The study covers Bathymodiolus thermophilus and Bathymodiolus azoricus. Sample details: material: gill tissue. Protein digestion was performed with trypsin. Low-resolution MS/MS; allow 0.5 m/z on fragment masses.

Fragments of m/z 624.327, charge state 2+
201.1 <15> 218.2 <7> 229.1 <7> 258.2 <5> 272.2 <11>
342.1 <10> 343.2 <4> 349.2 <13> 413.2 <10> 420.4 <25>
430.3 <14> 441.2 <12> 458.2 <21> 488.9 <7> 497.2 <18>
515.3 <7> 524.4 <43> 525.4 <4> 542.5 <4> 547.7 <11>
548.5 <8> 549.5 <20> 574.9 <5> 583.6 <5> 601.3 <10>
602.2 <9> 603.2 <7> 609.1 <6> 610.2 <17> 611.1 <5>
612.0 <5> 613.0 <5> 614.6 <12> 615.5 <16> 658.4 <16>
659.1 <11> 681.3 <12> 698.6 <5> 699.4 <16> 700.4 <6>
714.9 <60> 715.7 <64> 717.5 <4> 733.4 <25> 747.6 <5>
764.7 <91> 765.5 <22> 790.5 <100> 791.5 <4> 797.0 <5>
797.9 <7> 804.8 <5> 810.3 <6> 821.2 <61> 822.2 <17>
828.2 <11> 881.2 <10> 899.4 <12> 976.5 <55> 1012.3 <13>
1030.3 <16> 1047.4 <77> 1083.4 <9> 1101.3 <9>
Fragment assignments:
y8	790.5
y10	1047.4
y9	976.5
y10^2+	524.4
y4	420.4
y7	733.4
b4	458.2
b5-H2O	497.2
precursor-H2O^2+	615.5
b7	699.4
b2	201.1
a4	430.3
y3	349.2
b7-H2O	681.3
b9	899.4
b3	272.2
y9^2+	488.9
b5	515.3
y2	218.2
b7 isotope	700.4
y8 isotope	791.5
ID: SIAWGIAEAMAK
Probability: 99%
Mods: none | Molecular formula: C56H90N14O16S | Monoisotopic mass: 1246.6380 Da | Backbone bonds with an ion: 8 of 11 | Observed mass: 1246.639 Da | Residues the ladder does not order: S1-I2, I6-A7, A11-K12